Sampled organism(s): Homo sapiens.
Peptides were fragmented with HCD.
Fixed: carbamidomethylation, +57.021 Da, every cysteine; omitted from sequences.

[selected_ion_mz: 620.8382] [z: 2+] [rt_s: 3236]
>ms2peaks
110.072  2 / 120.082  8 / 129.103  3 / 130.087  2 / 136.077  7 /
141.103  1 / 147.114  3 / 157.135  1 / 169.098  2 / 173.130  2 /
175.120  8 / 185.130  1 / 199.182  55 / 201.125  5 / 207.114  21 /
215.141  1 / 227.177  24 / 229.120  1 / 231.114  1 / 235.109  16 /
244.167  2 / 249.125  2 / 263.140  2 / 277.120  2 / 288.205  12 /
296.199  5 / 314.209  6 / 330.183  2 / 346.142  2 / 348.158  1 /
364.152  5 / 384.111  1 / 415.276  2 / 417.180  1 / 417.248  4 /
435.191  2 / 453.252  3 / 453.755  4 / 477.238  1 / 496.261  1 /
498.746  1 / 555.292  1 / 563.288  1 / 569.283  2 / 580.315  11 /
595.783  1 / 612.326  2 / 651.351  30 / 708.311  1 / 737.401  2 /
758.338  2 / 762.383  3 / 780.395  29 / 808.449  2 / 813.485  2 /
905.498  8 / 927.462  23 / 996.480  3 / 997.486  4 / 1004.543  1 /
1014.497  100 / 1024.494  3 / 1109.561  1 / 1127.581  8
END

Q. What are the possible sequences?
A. LLSFEAYELR (secure)

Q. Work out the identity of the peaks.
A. y(1) at 175.120; y(2) at 288.205; y(3) at 417.248; y(4) at 580.315; y(5) at 651.351; y(6) at 780.395; y(7) at 927.462; y(8) at 1014.497; y(9) at 1127.581; b(2) at 227.177; b(3) at 314.209; y(4)-17 at 563.288; y(6)-18 at 762.383; y(8)-18 at 996.480; y(8)-18^2+ at 498.746; y(9)-18 at 1109.561; y(9)-18^2+ at 555.292; b(3)-18 at 296.199; a(2) at 199.182; p-17^2+ at 612.326; LS-28 internal at 173.130; LS internal at 201.125; SF-28 internal at 207.114; SF internal at 235.109; FE-28 internal at 249.125; FE internal at 277.120; SFE-18 internal at 346.142; FEA internal at 348.158; SFE internal at 364.152; SFEA internal at 435.191; LSFE internal at 477.238; immonium F at 120.082; immonium Y at 136.077; y(8)-18 isotope at 997.486

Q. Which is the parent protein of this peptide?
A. Kelch-like protein 33 (KLHL33, A6NCF5), residues 432 to 441.

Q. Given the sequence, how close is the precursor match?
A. Theory gives m/z 620.8322; the error is then +9.6 ppm.